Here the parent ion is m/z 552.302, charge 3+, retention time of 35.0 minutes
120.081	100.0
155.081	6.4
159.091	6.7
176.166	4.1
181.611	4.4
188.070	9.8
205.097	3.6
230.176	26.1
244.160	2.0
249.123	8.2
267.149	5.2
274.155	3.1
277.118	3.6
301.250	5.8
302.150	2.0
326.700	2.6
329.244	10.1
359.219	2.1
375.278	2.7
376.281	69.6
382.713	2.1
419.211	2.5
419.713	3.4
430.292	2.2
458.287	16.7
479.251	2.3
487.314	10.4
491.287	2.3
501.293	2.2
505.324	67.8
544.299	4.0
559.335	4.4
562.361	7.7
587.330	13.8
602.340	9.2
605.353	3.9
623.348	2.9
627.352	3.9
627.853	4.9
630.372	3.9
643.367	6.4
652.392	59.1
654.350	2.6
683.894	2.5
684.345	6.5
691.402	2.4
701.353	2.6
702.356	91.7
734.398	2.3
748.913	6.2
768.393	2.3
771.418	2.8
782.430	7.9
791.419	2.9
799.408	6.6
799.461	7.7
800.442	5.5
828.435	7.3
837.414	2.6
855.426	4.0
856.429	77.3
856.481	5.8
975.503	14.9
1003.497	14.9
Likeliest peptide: (tmt)-VEEDPGFFEK(tmt)
P(correct): 99%
Formula: C71[13C]8H117N13[15N]2O23
Calculated mass: 1653.8656 Da
Share of listed intensity explained: 80%
Bond coverage: 9 of 9
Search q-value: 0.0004
Taxon: Escherichia coli
Cleavage: one end was not made by the enzyme
Identified fragments:
* 120.081 = immonium F
* 155.081 = int(PG)
* 205.097 = int(GF)
* 244.160 = y2-H2O 2+
* 249.123 = int(FE-CO)
* 277.118 = int(FE)
* 301.250 = a1
* 302.150 = int(PGF)
* 326.700 = y3 2+
* 329.244 = b1
* 376.281 = y1
* 430.292 = a2
* 458.287 = b2
* 487.314 = y2-H2O
* 505.324 = y2
* 559.335 = a3
* 587.330 = b3
* 652.392 = y3
* 684.345 = b4-H2O
* 702.356 = b4
* 771.418 = a5
* 782.430 = y4-NH3
* 799.408 = b5
* 799.461 = y4
* 828.435 = a6
* 856.429 = b6
* 856.481 = y5
* 975.503 = a7
* 1003.497 = b7

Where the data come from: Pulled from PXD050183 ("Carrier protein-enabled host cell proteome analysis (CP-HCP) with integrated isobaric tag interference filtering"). The sample material stems from Escherichia coli. Recorded for this sample: strain: DH5-alpha; material: cell lysate digest; medium: LB broth. For digestion, trypsin was used. The peptide ions were fragmented by HCD; the mass spectrometer was Orbitrap Fusion.